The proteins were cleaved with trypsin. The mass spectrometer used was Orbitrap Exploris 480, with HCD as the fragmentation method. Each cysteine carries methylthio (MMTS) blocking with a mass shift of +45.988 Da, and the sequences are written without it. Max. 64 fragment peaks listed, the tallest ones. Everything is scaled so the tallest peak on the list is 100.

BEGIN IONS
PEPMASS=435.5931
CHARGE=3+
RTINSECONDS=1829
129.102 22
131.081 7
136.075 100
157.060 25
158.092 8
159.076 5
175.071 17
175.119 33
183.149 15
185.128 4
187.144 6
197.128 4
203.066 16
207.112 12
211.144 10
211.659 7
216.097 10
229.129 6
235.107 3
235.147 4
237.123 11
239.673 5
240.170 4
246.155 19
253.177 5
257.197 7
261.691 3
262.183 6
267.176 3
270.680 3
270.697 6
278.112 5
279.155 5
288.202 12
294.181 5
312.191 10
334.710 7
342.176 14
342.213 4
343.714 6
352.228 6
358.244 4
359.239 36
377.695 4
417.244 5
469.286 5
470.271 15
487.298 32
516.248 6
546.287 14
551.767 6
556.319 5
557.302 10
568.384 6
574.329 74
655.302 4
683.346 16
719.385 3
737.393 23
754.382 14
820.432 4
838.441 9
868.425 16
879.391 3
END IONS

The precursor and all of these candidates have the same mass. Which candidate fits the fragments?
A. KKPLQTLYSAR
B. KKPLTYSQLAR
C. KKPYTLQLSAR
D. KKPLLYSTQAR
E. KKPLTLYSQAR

B
Match counts for b and y ions: 5 for A, 10 for B, 5 for C, 5 for D and 7 for E.

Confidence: 0.99
Peak labels:
- b2(2+), 129.10
- immonium Y, 136.08
- y1-NH3, 158.09
- y1, 175.12
- internal PL-CO, 183.15
- internal LA, 185.13
- internal PL, 211.14
- internal SQ, 216.10
- y2-NH3, 229.13
- b2-NH3, 240.17
- y2, 246.16
- b2, 257.20
- y5-NH3(2+), 279.16
- internal PLT-H2O, 294.18
- internal PLT, 312.19
- y3-NH3, 342.21
- y3, 359.24
- y4-H2O, 469.29
- y4-NH3, 470.27
- y4, 487.30
- y5-H2O, 556.32
- y5-NH3, 557.30
- b5, 568.38
- y5, 574.33
- y6-H2O, 719.39
- y6, 737.39
- y7-H2O, 820.43
- y7, 838.44
Another precursor seems to contribute: SDAYNAHEEIR (3+, m/z 435.53): b2 203.07, y2 288.20, y3 417.24, y4 546.29, y5 683.35, y6 754.38, y7 868.43